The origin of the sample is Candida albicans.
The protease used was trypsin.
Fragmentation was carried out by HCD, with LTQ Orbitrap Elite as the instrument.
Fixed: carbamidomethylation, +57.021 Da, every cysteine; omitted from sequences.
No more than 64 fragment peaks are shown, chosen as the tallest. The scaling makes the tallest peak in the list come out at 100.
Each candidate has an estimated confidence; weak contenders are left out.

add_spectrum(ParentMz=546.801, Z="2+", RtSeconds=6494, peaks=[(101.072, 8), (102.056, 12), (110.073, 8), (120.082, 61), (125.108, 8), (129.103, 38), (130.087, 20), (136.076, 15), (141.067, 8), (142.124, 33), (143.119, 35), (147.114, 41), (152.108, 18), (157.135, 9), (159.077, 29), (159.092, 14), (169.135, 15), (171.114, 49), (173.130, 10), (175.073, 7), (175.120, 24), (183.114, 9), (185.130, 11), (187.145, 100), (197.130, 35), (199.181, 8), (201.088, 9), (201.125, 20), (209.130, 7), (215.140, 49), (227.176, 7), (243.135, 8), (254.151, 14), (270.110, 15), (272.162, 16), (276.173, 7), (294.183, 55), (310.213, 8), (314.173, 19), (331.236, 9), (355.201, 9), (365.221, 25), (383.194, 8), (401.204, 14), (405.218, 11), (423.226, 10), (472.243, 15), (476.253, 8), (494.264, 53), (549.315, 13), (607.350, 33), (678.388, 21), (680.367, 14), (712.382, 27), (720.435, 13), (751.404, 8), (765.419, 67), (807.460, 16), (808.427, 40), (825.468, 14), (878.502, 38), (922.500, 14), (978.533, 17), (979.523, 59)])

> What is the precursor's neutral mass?
1091.587 Da, where the mass equals 2 times (m/z − 1.00728).

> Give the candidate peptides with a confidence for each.
#1 LGN[+0.9840]SLLAEFK	very high

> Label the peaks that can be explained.
imm(E) 102.056, imm(F) 120.082, y1-H2O 129.103, y1-NH3 130.087, a2 143.119, y1 147.114, b2 171.114, y2-H2O 276.173, y2 294.183, internal-LAE 314.173, y3-H2O 405.218, y3 423.226, y4-H2O 476.253, y4 494.264, y5 607.350, y6 720.435, y7 807.460, y8 922.500, y9 979.523

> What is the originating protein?
Succinate--CoA ligase [ADP-forming] subunit alpha, mitochondrial (LSC1, Q5A8X6), residues 309 to 318.

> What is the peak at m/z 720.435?
The annotation at m/z 720.435 is y6, which stands for the last 6 residues (LLAEFK), charge 1+.

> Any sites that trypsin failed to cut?
None present.